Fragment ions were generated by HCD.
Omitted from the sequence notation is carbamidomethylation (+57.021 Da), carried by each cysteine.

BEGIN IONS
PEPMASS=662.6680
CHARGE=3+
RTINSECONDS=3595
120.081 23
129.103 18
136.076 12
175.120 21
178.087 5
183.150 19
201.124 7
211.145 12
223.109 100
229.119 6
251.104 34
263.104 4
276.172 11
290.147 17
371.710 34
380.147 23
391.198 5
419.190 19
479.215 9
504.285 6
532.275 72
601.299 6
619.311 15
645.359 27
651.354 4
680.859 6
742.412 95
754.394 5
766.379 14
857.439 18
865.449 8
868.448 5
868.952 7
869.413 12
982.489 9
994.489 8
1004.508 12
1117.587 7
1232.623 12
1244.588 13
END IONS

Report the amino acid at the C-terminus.
Arginine, i.e. R.

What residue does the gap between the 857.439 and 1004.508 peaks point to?
For a gap of 147.069, the match is phenylalanine (F), with residue mass 147.068.

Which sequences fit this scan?
SYEVFKDLFDPIIEDR, probability 99%

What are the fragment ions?
mz,ion
120.081,imm(F)
136.076,imm(Y)
175.120,y1
183.150,int PI-CO
201.124,int EV-CO
211.145,int PI
223.109,a2
229.119,int EV
251.104,b2
263.104,int FD
276.172,int FK
290.147,y2
371.710,y6²⁺
380.147,b3
391.198,int FKD
419.190,y3
479.215,b4
504.285,int EVFK
532.275,y4
645.359,y5
680.859,y11²⁺
742.412,y6
754.394,y12²⁺
857.439,y7
868.448,y14²⁺
868.952,y14²⁺ M+1
869.413,b7
982.489,b8
1004.508,y8
1117.587,y9
1232.623,y10
1244.588,b10

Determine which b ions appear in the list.
b2, b3, b4, b7, b8 and b10.

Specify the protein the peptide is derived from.
Creatine kinase B-type (CKB, P12277), residues 81 to 96.